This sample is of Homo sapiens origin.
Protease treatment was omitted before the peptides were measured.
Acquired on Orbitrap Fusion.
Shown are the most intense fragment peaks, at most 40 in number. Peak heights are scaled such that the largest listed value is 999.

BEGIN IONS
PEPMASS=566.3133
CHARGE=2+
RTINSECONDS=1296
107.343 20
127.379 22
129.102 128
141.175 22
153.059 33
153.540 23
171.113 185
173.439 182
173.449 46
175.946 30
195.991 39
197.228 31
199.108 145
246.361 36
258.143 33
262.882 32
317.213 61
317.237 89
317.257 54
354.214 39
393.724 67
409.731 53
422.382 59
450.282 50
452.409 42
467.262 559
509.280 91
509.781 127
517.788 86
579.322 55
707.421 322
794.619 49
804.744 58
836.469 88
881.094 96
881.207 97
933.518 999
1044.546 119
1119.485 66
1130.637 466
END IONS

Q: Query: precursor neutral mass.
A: With 1.00728 as the proton mass, (m/z − 1.00728) × 2 = 1130.612 Da.

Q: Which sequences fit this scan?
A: PTPEKEKRF
Assignment confidence: almost certain, 99%
Other candidates: none

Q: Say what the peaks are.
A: y3 +KRF (450.282), y4 +E (579.322), y5 +K (707.421), y5 2+ (354.214), y6 +E (836.469), y7 +P (933.518), y7 2+ (467.262), y8 2+ +T (517.788), b2 +PT (199.108), y6-H2O 2+ (409.731), y8-NH3 2+ (509.280), a2 (171.113), internal-EK (258.143)

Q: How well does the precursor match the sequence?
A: The error is +3.2 ppm relative to the theoretical m/z of 566.3115.

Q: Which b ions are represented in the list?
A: b2.

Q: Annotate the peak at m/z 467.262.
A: You are looking at y7 2+ at m/z 467.262, which corresponds to the last 7 residues (PEKEKRF), charge 2+.